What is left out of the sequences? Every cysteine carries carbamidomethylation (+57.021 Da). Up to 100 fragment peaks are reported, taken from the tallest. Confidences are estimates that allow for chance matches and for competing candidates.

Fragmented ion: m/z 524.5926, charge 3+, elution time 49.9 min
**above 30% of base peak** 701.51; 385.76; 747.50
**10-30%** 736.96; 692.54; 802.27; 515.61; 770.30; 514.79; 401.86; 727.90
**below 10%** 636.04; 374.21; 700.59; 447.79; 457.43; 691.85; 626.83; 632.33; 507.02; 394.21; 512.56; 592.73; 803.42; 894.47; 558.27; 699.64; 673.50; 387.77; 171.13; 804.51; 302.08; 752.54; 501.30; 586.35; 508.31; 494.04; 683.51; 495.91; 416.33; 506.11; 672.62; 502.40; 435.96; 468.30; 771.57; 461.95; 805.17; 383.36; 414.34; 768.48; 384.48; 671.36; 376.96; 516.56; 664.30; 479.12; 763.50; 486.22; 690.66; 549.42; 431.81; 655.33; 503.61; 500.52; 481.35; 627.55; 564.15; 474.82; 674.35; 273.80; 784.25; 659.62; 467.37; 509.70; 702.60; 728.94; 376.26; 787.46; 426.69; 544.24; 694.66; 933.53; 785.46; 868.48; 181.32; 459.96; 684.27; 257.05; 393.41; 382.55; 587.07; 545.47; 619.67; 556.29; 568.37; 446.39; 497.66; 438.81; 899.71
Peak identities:
586.35,y4
770.30,y6
385.76,y6++
636.04,y10++
701.51,y11++
736.96,y12++
171.13,b2
302.08,b3
802.27,b7
401.86,b7++
558.27,b10++
514.79,y8-H2O++
692.54,y11-H2O++
727.90,y12-H2O++
803.42,b7 13C
Match: VAMSHFEPSEYIR[Label:13C(6)], probability 0.99
PTMs: a heavy SILAC label on R13
Precursor mass error: +0.9 ppm
Intensity explained: 51%
Bonds covered: 6 of 12
Protein match: Aconitate hydratase, mitochondrial (Aco2, Q99KI0)
Residues: 32-44
Protein's organism: Mus musculus
Residues whose order the peaks leave open: S4-E7, P8-S9, Y11-R13

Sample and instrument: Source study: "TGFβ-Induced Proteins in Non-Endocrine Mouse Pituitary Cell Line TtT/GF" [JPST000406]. Taxonomy: Mus musculus. Sample conditions: strain: TtT/GF; material: cultured cells; silac mix: vehicle (light) and TGFβ (heavy); fraction: fraction 10. Proteins were subjected to digestion with trypsin. What were the spectra measured on? LTQ Orbitrap. MS2 resolution: low (0.5 m/z tolerance).